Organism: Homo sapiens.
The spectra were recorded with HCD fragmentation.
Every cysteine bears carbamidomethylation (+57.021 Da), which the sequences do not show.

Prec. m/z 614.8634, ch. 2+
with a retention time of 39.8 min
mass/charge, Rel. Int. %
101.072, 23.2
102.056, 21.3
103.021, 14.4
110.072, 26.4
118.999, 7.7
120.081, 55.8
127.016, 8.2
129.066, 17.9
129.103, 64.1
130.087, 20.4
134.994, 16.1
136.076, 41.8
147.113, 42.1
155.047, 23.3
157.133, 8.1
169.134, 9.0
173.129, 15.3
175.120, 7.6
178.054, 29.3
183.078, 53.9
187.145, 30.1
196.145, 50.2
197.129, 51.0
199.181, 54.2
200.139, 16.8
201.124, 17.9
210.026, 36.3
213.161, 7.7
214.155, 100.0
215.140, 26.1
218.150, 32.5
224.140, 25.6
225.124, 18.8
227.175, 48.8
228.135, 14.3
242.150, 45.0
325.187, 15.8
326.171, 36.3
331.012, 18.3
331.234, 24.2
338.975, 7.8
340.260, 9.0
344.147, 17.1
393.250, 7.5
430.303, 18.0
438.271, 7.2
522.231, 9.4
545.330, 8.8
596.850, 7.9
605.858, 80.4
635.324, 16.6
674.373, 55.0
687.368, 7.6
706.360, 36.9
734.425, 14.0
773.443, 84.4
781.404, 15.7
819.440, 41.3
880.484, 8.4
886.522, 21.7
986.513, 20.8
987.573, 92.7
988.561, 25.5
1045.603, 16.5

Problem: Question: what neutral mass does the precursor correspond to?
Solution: That works out to 1227.712 Da: (m/z − 1.00728) × 2.

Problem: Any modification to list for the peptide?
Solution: No, nothing to report.

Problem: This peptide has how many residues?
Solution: 11 amino acid residues.

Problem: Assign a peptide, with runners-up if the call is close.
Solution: QITLVEDVLAK
Confidence in the match: almost certain, 99%

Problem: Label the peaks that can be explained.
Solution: {"y1 +K": 147.113, "y2 +A": 218.150, "y3 +L": 331.234, "y4 +V": 430.303, "y5 +D": 545.330, "y6 +E": 674.373, "y7 +V": 773.443, "y8 +L": 886.522, "y9 +T": 987.573, "b2 +QI": 242.150, "y1-H2O": 129.103, "y1-NH3": 130.087, "y2-H2O": 200.139, "y2-NH3": 201.124, "b2-H2O": 224.140, "b2-NH3": 225.124, "b3-H2O": 325.187, "b3-NH3": 326.171, "b4-H2O": 438.271, "b7-H2O": 781.404, "b8-H2O": 880.484, "a1": 101.072, "a2": 214.155, "precursor-H2O++": 605.858, "internal IT-CO": 187.145, "internal IT-H2O": 197.129, "internal LV": 213.161, "internal IT": 215.140, "internal VED": 344.147, "Imm-E": 102.056}